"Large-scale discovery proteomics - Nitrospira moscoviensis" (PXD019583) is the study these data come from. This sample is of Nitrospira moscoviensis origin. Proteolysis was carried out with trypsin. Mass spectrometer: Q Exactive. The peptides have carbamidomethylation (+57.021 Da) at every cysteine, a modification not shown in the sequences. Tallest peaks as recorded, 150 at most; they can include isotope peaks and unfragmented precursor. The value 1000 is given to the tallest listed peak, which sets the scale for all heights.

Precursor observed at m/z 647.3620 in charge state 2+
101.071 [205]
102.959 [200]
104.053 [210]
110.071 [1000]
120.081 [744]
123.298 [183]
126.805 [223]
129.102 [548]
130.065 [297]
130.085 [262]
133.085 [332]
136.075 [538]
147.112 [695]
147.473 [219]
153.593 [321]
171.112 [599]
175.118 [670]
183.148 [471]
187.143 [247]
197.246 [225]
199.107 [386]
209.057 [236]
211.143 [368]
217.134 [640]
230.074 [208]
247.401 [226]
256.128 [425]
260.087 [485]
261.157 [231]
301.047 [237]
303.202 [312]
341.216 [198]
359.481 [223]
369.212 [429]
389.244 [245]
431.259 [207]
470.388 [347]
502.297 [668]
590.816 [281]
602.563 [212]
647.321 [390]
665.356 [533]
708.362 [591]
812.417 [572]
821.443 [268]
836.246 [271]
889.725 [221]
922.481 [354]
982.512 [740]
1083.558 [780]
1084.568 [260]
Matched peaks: y(1) +K (147.112), y(3) +GV (303.202), y(4) +Q (431.259), y(5) +A (502.297), y(6) +Y (665.356), y(7) +F (812.417), y(11)^2 (590.816), b(2) +LP (211.143), b(4) +TG (369.212), y(1)-H2O (129.102), y(1)-NH3 (130.085), a(2) (183.148), a(4) (341.216), int(PTG) (256.128), imm. Q (101.071), imm. F (120.081), imm. Y (136.075)
Putative peptide: LPTGLFYAQGVK (99%)
Modified residues: none; Formula: C62H96N14O16; Monoisotopic mass: 1292.7129 Da; Precursor mass error: -2.6 ppm; Intensity explained: 38%; Cleavages seen: 9 of 11; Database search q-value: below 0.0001; From protein: site-specific DNA-methyltransferase (adenine-specific) (NITMOv2_1889, A0A0K2GBR2); Observed mass: 1292.709 Da; Order taken from the database: T3-G4, G10-V11